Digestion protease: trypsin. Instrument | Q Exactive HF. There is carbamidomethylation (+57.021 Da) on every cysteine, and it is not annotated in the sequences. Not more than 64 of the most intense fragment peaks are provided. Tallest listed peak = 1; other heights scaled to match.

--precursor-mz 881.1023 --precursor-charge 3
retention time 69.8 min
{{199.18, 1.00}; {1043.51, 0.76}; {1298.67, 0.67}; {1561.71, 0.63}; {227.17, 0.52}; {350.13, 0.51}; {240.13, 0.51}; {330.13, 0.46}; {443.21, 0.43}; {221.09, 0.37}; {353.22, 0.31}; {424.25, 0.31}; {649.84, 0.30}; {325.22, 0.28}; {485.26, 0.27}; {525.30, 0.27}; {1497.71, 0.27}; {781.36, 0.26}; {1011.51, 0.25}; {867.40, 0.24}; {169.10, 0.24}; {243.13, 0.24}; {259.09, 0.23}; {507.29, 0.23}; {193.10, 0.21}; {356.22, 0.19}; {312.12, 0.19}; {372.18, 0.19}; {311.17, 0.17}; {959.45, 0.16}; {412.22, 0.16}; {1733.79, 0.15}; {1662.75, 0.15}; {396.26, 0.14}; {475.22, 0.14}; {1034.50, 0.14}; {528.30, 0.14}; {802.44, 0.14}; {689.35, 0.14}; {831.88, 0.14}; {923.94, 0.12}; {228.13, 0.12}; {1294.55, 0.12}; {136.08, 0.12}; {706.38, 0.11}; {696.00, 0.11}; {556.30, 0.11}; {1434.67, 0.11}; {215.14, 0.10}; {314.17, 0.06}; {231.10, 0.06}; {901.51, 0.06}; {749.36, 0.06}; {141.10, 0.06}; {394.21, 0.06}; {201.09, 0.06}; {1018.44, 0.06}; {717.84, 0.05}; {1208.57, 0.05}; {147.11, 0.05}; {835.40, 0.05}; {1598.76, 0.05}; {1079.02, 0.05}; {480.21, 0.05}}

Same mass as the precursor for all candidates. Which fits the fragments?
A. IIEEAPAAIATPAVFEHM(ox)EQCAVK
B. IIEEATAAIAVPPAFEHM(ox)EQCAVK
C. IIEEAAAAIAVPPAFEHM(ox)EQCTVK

A; IIEEAPAAIATPAVFEHM(ox)EQCAVK.

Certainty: 0.99
What each peak is: y1 = 147.11; a2 = 199.18; b2 = 227.17; int APA = 240.13; int APAA = 311.17; int EEA-H2O = 312.12; int EEA = 330.13; int PAAI = 353.22; b3 = 356.22; int IEE = 372.18; int PAAIA = 424.25; int IEEA = 443.21; b4 = 485.26; int PAAIAT = 525.30; a5 = 528.30; b5 = 556.30; b7-H2O = 706.38; y13-CH4SO^2 = 749.36; y13^2 = 781.36; y14^2 = 831.88; y15-CH4SO^2 = 835.40; y15^2 = 867.40; y16^2 = 923.94; y17^2 = 959.45; y19-CH4SO^2 = 1011.51; y8 = 1018.44; y19-H2O^2 = 1034.50; y19^2 = 1043.51; y20^2 = 1079.02; y10 = 1294.55; y13-CH4SO = 1497.71; y13 = 1561.71; y14-CH4SO = 1598.76; y14 = 1662.75; y15 = 1733.79